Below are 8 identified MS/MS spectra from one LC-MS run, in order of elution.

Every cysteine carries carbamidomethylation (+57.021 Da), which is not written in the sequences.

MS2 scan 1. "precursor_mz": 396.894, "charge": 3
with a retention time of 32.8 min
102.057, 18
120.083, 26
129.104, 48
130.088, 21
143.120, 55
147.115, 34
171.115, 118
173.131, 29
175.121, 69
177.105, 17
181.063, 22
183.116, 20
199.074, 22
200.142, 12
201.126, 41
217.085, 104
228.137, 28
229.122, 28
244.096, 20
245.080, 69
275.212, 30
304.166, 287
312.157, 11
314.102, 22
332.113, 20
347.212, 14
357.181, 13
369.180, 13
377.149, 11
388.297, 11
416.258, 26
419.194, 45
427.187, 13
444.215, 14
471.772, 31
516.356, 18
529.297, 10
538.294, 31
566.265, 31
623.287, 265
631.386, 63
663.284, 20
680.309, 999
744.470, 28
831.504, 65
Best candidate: IDESIDQIKK
ID confidence: high
Competing matches: none close
Bond coverage: 9 of 9
Fragment matches: [(102.057, "E immonium"), (129.104, "y1-H2O"), (130.088, "y1-NH3"), (147.115, "y1"), (201.126, "a2"), (229.122, "b2"), (275.212, "y2"), (388.297, "y3"), (416.258, "y7^2+"), (427.187, "b4-H2O"), (471.772, "y8-H2O^2+"), (516.356, "y4"), (538.294, "y9^2+"), (631.386, "y5"), (744.470, "y6"), (831.504, "y7")]
Looks chimeric with: IGGFDER, 2+, precursor 397.20. Ions: b2 171.115, y1 175.121, b3 228.137, y2 304.166, y3 419.194, y4 566.265, y5 623.287, y6 680.309

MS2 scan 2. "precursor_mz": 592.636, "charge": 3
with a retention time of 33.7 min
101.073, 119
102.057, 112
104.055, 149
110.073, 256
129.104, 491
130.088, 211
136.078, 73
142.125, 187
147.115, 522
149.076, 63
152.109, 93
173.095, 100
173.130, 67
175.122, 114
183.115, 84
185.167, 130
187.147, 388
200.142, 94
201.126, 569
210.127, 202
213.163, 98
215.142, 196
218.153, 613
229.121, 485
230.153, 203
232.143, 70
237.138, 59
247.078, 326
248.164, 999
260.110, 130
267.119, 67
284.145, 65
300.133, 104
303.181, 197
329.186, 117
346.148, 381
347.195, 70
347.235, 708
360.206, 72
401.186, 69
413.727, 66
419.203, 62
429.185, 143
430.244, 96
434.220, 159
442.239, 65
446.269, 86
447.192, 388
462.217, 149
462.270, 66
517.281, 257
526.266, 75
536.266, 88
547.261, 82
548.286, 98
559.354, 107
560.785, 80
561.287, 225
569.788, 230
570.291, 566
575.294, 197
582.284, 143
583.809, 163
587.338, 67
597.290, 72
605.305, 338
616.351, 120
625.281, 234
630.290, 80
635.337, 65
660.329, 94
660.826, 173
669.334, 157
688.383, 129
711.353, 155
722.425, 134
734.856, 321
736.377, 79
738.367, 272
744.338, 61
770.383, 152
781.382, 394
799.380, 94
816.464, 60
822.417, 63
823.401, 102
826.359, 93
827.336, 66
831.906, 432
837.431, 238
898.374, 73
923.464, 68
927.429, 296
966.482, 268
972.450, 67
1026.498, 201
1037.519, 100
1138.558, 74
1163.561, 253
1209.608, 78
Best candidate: LTGNQVHVTDYTNASR
ID confidence: high
Competing matches: none close
Bond coverage: 8 of 15
Fragment matches: [(101.073, "Q immonium"), (110.073, "H immonium"), (136.078, "Y immonium"), (175.122, "y1"), (187.147, "a2"), (215.142, "b2"), (548.286, "y5"), (582.284, "y10^2+"), (711.353, "y6"), (781.382, "y14^2+"), (823.401, "y15-NH3^2+"), (831.906, "y15^2+"), (927.429, "y8"), (1026.498, "y9"), (1163.561, "y10")]

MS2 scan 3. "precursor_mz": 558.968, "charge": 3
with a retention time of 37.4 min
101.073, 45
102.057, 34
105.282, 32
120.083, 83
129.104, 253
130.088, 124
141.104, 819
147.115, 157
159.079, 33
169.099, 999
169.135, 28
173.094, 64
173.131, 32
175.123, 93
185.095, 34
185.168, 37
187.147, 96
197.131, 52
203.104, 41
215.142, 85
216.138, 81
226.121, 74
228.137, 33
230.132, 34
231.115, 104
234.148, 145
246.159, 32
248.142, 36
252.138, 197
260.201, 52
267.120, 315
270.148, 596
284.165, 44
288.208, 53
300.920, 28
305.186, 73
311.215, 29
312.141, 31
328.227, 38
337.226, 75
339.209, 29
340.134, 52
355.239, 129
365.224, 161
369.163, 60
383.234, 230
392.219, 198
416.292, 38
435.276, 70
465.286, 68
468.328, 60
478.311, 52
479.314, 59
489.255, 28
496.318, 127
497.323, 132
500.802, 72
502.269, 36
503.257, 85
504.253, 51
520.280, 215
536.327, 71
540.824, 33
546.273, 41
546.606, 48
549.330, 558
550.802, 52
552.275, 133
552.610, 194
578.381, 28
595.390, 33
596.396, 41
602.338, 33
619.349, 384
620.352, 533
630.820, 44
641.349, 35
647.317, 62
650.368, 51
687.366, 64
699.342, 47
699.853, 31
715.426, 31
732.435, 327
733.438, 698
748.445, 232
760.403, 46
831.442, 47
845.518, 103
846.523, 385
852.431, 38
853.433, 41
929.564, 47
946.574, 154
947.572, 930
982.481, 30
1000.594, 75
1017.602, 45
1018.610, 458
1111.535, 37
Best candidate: TTVIDADKAISEGQAR
ID confidence: fairly high
Competing matches: none close
Bond coverage: 8 of 15
Fragment matches: [(101.073, "Q immonium"), (102.057, "E immonium"), (175.123, "y1"), (185.095, "b2-H2O"), (203.104, "b2"), (246.159, "y2"), (284.165, "b3-H2O"), (630.820, "y12^2+"), (647.317, "y6"), (687.366, "y13^2+"), (760.403, "y7"), (831.442, "y8")]
Looks chimeric with: QFASKEESDNTFLR, 3+, precursor 557.95. Ions: y2 288.208, y3 435.276, y4 536.327, y5 650.368, y7 852.431

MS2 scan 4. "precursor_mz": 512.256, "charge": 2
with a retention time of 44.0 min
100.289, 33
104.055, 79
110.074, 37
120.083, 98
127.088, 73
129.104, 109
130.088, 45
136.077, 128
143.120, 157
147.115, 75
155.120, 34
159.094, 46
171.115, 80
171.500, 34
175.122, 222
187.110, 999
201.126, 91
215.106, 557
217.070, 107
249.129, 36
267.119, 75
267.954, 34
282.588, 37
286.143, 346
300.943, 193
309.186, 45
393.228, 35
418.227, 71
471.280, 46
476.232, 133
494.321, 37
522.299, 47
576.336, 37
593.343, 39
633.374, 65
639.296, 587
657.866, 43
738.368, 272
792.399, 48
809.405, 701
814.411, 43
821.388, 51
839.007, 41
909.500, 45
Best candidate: DVAVYWDR
ID confidence: high
Competing matches: none close
Bond coverage: 5 of 7
Fragment matches: [(136.077, "Y immonium"), (143.120, "internal VA-CO"), (159.094, "W immonium"), (171.115, "internal VA"), (175.122, "y1"), (187.110, "a2"), (215.106, "b2"), (286.143, "b3"), (476.232, "y3"), (639.296, "y4"), (738.368, "y5"), (809.405, "y6")]

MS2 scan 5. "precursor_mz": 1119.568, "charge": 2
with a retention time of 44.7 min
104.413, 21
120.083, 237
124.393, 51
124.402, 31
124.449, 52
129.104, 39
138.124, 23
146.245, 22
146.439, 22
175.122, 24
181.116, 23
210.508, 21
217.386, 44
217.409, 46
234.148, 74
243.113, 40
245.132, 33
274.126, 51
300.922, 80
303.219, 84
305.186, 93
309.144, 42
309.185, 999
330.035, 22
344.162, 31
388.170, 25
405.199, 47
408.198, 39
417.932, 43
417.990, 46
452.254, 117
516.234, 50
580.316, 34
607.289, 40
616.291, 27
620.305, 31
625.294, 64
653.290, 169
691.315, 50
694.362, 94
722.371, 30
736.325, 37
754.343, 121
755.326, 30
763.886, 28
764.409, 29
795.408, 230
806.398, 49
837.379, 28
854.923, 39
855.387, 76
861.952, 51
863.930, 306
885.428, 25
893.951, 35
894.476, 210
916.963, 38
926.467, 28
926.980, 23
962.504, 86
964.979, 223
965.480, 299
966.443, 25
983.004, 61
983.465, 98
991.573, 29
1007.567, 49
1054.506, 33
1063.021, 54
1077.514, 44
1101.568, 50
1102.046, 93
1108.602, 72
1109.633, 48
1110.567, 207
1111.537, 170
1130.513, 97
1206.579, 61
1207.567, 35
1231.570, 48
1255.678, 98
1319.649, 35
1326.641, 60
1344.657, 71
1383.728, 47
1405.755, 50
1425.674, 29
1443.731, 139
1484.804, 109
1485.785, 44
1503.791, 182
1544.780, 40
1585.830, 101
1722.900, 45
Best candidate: LCNQHTTQFTIVTNQFASK
ID confidence: high
Competing matches: none close
Bond coverage: 17 of 18
Fragment matches: [(120.083, "F immonium"), (129.104, "y1-H2O"), (234.148, "y2"), (243.113, "internal NQ"), (274.126, "b2"), (305.186, "y3"), (344.162, "internal TNQ"), (388.170, "b3"), (452.254, "y4"), (516.234, "b4"), (580.316, "y5"), (607.289, "b10-H2O^2+"), (616.291, "b10^2+"), (625.294, "a5"), (653.290, "b5"), (694.362, "y6"), (722.371, "b12^2+"), (736.325, "b6-H2O"), (754.343, "b6"), (763.886, "b13-H2O^2+"), (795.408, "y7"), (837.379, "b7-H2O"), (855.387, "b7"), (861.952, "y15^2+"), (885.428, "b15-NH3^2+"), (893.951, "b15^2+"), (894.476, "y8"), (916.963, "y16-H2O^2+"), (983.004, "y17^2+"), (983.465, "b8"), (1007.567, "y9"), (1054.506, "y18-NH3^2+"), (1063.021, "y18^2+"), (1108.602, "y10"), (1110.567, "prec-H2O^2+"), (1130.513, "b9"), (1231.570, "b10"), (1255.678, "y11"), (1326.641, "b11-H2O"), (1344.657, "b11"), (1383.728, "y12"), (1443.731, "b12"), (1484.804, "y13"), (1544.780, "b13"), (1585.830, "y14"), (1722.900, "y15")]

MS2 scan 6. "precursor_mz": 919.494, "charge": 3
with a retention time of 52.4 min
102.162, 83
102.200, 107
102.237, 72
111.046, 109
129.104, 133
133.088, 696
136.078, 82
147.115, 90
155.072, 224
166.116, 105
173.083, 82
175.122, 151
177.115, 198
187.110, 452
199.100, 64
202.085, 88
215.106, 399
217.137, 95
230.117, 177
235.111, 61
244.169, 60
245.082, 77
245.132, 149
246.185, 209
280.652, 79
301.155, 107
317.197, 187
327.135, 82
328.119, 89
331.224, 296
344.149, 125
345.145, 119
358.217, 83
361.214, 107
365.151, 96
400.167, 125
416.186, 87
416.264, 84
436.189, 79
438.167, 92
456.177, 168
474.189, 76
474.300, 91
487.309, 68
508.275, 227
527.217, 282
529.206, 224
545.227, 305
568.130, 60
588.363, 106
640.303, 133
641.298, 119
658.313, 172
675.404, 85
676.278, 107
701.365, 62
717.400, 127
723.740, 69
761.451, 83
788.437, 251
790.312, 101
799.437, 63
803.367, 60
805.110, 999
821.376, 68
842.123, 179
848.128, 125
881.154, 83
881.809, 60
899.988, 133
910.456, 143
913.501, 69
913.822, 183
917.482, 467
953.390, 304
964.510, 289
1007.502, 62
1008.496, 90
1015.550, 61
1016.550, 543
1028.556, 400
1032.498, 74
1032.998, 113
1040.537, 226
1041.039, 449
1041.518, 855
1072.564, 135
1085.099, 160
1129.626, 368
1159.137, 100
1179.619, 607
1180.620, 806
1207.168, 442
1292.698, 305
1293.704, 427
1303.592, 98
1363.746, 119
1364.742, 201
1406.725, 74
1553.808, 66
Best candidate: DVEPFLKENQVLITDQVVENDRR
ID confidence: fairly high
Competing matches: none close
Bond coverage: 11 of 22
Fragment matches: [(166.116, "y2^2+"), (175.122, "y1"), (187.110, "a2"), (215.106, "b2"), (280.652, "y4^2+"), (331.224, "y2"), (344.149, "b3"), (508.275, "y8^2+"), (701.365, "b6"), (805.110, "y20^3+"), (848.128, "y21^3+"), (881.154, "y22^3+"), (899.988, "y15^2+"), (913.822, "prec-NH3^3+"), (964.510, "y16^2+"), (1015.550, "y8"), (1028.556, "y17^2+"), (1085.099, "y18^2+"), (1207.168, "y20^2+")]
Looks chimeric with: EDTQALYVEAETAVAAR, 2+, precursor 918.96. Ions: b2 245.082, y3 317.197, b4 474.189, y5 487.309, b5 545.227, b6 658.313, y7 717.400, y8 788.437, b7 821.376, y9 917.482, y10 1016.550, y11 1179.619, y12 1292.698, y13 1363.746

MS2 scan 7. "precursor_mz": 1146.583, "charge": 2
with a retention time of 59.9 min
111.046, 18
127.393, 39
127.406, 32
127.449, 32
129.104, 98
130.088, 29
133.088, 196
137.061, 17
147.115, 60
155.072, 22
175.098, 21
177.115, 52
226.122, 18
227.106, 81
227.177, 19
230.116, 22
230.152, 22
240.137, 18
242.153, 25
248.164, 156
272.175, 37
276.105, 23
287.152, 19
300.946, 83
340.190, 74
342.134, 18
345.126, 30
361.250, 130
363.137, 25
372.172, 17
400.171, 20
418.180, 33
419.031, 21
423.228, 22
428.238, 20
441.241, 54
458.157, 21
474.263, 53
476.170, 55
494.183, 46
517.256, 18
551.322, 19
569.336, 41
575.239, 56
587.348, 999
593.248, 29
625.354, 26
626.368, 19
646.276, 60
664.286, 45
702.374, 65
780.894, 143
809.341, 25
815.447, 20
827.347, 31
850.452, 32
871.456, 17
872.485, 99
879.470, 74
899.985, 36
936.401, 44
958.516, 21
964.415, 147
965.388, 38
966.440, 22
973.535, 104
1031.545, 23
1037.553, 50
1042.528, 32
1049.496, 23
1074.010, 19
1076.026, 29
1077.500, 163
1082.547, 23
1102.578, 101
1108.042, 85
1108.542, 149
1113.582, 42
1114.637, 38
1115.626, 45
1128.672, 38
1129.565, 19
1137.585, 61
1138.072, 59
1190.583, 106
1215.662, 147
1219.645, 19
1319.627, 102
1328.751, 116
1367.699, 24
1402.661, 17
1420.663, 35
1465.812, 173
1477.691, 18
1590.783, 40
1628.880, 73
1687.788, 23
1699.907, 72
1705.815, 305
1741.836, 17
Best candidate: SMGSMVAYHLLETGLDPELTK
ID confidence: high
Competing matches: none close
Bond coverage: 18 of 20
Fragment matches: [(129.104, "y1-H2O"), (130.088, "y1-NH3"), (147.115, "y1"), (227.106, "internal PE"), (227.177, "internal LL"), (230.152, "y2-H2O"), (248.164, "y2"), (276.105, "b3"), (340.190, "internal PEL"), (342.134, "internal DPE"), (345.126, "b4-H2O"), (361.250, "y3"), (363.137, "b4"), (372.172, "internal AYH"), (441.241, "internal PELT"), (476.170, "b5-H2O"), (494.183, "b5"), (569.336, "y5-H2O"), (575.239, "b6-H2O"), (587.348, "y5"), (593.248, "b6"), (646.276, "b7-H2O"), (664.286, "b7"), (702.374, "y6"), (809.341, "b8-H2O"), (827.347, "b8"), (850.452, "y15^2+"), (872.485, "y8"), (899.985, "y16^2+"), (964.415, "b9"), (973.535, "y9"), (1037.553, "y19^2+"), (1049.496, "a10"), (1077.500, "b10"), (1102.578, "y10"), (1137.585, "prec-H2O^2+"), (1138.072, "prec-NH3^2+"), (1190.583, "b11"), (1215.662, "y11"), (1319.627, "b12"), (1328.751, "y12"), (1402.661, "b13-H2O"), (1420.663, "b13"), (1465.812, "y13"), (1477.691, "b14"), (1590.783, "b15"), (1628.880, "y14"), (1687.788, "b16-H2O"), (1699.907, "y15"), (1705.815, "b16")]

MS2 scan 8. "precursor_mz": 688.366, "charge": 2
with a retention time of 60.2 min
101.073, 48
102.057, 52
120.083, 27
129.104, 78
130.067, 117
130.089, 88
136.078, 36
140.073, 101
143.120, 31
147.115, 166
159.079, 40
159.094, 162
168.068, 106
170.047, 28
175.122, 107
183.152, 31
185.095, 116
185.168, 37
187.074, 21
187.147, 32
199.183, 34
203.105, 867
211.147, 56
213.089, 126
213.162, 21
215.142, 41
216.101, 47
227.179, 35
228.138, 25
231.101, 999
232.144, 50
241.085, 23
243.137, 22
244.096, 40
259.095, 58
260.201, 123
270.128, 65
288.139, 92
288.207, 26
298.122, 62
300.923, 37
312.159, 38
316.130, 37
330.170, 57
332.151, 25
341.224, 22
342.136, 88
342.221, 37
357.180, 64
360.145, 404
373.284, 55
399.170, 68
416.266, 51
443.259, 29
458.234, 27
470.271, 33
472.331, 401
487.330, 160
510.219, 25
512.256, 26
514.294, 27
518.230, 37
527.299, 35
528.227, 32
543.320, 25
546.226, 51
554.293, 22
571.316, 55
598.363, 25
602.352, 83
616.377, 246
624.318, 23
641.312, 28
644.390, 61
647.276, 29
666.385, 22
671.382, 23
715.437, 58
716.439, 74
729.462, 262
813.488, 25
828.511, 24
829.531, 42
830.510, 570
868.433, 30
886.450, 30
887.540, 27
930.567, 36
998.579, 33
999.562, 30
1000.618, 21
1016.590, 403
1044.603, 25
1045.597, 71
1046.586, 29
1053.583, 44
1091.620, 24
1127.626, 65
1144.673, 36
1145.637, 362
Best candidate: TEEWTLENLLK
ID confidence: high
Competing matches: none close
Bond coverage: 9 of 10
Fragment matches: [(102.057, "E immonium"), (129.104, "y1-H2O"), (130.089, "y1-NH3"), (147.115, "y1"), (159.094, "W immonium"), (187.147, "internal TL-CO"), (199.183, "internal LL-CO"), (203.105, "a2"), (213.089, "b2-H2O"), (215.142, "internal TL"), (216.101, "internal EN-CO"), (227.179, "internal LL"), (228.138, "internal NL"), (231.101, "b2"), (241.085, "internal EE-H2O"), (243.137, "internal LE"), (244.096, "internal EN"), (259.095, "internal EE"), (260.201, "y2"), (270.128, "internal WT-H2O"), (288.139, "internal WT"), (332.151, "a3"), (341.224, "internal NLL"), (342.136, "b3-H2O"), (357.180, "internal LEN"), (360.145, "b3"), (373.284, "y3"), (458.234, "internal TLEN"), (487.330, "y4"), (518.230, "a4"), (546.226, "b4"), (598.363, "y5-H2O"), (616.377, "y5"), (647.276, "b5"), (729.462, "y6"), (813.488, "y7-NH3"), (830.510, "y7"), (998.579, "y8-H2O"), (999.562, "y8-NH3"), (1016.590, "y8"), (1127.626, "y9-H2O"), (1145.637, "y9")]
Looks chimeric with: ETVDTLIWAIGR, 2+, precursor 687.38. Ions: y1 175.122, y2 232.144, b3 330.170, y4 416.266, y5 602.352, y6 715.437, y9 1044.603

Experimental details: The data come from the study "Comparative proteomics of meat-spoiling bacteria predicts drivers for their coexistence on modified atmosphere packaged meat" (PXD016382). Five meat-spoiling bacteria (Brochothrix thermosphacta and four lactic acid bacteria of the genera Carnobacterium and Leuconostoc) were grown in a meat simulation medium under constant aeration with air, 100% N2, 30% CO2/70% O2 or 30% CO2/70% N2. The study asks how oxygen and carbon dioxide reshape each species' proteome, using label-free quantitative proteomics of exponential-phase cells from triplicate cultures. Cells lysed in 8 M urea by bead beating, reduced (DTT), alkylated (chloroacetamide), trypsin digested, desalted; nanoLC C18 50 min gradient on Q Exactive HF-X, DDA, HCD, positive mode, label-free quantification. Conditions of this sample: material: bacterial cells; medium: meat simulation medium; time: exponential growth phase. Enzymatic digestion was performed using trypsin. Acquired on Q Exactive HF-X with HCD.